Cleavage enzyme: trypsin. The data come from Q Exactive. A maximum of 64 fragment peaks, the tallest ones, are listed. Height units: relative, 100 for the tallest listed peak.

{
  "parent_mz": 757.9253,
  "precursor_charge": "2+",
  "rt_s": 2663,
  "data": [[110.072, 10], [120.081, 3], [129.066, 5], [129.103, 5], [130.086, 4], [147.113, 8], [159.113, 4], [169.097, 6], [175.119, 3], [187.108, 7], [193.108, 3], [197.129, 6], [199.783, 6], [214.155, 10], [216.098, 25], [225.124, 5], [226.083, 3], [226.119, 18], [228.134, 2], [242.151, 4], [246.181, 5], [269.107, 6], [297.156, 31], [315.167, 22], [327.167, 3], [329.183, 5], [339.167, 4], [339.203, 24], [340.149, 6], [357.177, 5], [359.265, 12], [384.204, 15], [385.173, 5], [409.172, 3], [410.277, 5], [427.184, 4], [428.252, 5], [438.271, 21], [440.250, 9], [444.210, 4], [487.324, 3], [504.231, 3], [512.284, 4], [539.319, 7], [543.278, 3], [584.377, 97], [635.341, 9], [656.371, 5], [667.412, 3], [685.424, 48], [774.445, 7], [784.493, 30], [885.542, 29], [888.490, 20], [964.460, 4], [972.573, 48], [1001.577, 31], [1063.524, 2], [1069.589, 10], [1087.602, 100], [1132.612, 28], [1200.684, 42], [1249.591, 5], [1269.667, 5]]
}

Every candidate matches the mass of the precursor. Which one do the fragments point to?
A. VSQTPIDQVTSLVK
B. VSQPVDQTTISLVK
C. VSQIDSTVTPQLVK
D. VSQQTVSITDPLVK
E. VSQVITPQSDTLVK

Selected: C, VSQIDSTVTPQLVK. How many b and y ions does each candidate match? 7 for A, 7 for B, 16 for C, 7 for D and 7 for E.

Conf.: 0.99
Fragment ions: 147.113 y1, 246.181 y2, 359.265 y3, 487.324 y4, 584.377 y5, 685.424 y6, 784.493 y7, 885.542 y8, 972.573 y9, 1087.602 y10, 1200.684 y11, 187.108 b2, 315.167 b3, 428.252 b4, 543.278 b5, 1269.667 b12, 129.103 y1-H2O, 130.086 y1-NH3, 667.412 y6-H2O, 1069.589 y10-H2O, 169.097 b2-H2O, 297.156 b3-H2O, 159.113 a2, 214.155 internal QI-CO, 216.098 internal SQ, 226.119 internal PQ, 242.151 internal QI, 327.167 internal TPQ, 329.183 internal SQI, 339.203 internal PQL, 357.177 internal QID, 438.271 internal PQLV, 440.250 internal TPQL, 444.210 internal SQID
Further peaks fit a co-eluting peptide: FVHMLNGTAIAVSR (2+, m/z 758.41): 175.119 y1, 384.204 b3, 774.445 y8, 888.490 y9, 1001.577 y10, 1132.612 y11